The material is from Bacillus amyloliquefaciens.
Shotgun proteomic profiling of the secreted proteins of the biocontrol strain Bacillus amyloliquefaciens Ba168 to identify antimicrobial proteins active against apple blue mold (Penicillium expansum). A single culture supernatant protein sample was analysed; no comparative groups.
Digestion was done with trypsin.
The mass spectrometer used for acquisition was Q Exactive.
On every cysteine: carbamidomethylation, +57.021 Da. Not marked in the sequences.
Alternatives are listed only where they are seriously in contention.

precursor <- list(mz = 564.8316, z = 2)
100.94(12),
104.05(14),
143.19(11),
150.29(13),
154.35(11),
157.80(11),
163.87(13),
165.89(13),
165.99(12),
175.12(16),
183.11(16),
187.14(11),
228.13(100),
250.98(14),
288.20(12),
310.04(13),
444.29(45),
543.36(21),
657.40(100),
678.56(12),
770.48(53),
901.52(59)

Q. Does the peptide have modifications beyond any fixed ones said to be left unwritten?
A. Modifications to report: none.

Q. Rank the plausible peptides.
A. LNMLNVGVIR (confidence 99%)

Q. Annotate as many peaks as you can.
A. y1 +R = 175.12, y2 +I = 288.20, y4 +GV = 444.29, y5 +V = 543.36, y6 +N = 657.40, y7 +L = 770.48, y8 +M = 901.52, b2 +LN = 228.13, Imm-M = 104.05

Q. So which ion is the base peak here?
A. The ion at m/z 657.40 is y6, corresponding to the last 6 residues (NVGVIR), charge 1+.